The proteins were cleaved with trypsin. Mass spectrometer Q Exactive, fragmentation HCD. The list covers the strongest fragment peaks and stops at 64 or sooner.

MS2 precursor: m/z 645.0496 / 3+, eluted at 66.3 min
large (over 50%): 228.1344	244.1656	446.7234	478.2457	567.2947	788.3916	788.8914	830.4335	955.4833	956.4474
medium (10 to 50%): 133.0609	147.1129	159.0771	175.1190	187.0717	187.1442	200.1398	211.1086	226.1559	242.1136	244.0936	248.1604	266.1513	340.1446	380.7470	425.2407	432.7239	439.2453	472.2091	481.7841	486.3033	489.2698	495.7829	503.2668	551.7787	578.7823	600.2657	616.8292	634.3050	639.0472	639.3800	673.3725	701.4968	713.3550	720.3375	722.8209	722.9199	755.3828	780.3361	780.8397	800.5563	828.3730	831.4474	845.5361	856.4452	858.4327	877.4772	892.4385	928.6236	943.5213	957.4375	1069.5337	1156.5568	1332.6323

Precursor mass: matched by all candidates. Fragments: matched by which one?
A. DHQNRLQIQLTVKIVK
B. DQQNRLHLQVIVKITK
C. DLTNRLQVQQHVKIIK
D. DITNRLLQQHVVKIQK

B, that is, DQQNRLHLQVIVKITK. Matched b and y ions by option: 7 for A, 14 for B, 2 for C and 1 for D.

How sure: 99%
Interpreted peaks: {"y1": 147.11, "b2": 244.09, "y2": 248.16, "b7(2+)": 446.72, "b8(2+)": 503.27, "b9(2+)": 567.29, "b10(2+)": 616.83, "p-H2O(3+)": 639.05, "p-NH3(3+)": 639.38, "b11(2+)": 673.37, "y6": 701.50, "b6": 755.38, "y7": 800.56, "y14(2+)": 845.54, "b7": 892.44, "y8": 928.62}
Probable second peptide in the scan: ASTLDC(cam)QSLGADIQC(cam)HR, 3+, precursor 644.63. Ions: b2 159.08, y1 175.12, y3 472.21, y4 600.27, y5 713.36, y10 1156.56